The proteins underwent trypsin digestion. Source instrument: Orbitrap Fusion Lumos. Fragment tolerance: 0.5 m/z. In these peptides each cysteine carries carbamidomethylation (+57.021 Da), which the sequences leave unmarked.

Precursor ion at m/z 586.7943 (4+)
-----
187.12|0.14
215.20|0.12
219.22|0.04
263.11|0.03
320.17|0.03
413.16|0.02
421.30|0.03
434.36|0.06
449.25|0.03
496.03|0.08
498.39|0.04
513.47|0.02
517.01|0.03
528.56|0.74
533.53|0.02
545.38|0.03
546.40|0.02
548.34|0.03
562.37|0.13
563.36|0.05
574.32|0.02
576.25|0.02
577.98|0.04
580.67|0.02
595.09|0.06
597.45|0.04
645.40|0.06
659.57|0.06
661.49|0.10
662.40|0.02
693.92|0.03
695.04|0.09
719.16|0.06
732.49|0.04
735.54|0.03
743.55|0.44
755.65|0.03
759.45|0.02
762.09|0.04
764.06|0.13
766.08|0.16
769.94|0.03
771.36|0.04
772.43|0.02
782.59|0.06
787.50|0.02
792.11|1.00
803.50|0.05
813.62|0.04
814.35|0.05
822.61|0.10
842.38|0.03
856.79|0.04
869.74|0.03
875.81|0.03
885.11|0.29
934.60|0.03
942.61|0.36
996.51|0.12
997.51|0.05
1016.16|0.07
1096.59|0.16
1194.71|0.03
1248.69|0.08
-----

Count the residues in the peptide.
Residue count: 20.

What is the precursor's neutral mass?
Neutral mass = 4 × (m/z − 1.00728) = 2343.148 Da.

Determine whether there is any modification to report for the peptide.
No modification to report.

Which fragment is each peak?
659.57	y10++
695.04	y11++ +A
743.55	y12++ +P
792.11	y13++ +P
528.56	y13+++
885.11	y15++ +GE
942.61	y16++ +D
1016.16	y17++ +F
215.20	b2 +TL
576.25	b5 +VFD
187.12	a2

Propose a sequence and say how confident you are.
TLVFDGEPPAEYERVHETVR
ID confidence: almost certain

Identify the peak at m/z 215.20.
It is b2 at m/z 215.20: the first 2 residues (TL), charge 1+.

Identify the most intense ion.
m/z 792.11 is y13++: the last 13 residues (PPAEYERVHETVR), charge 2+.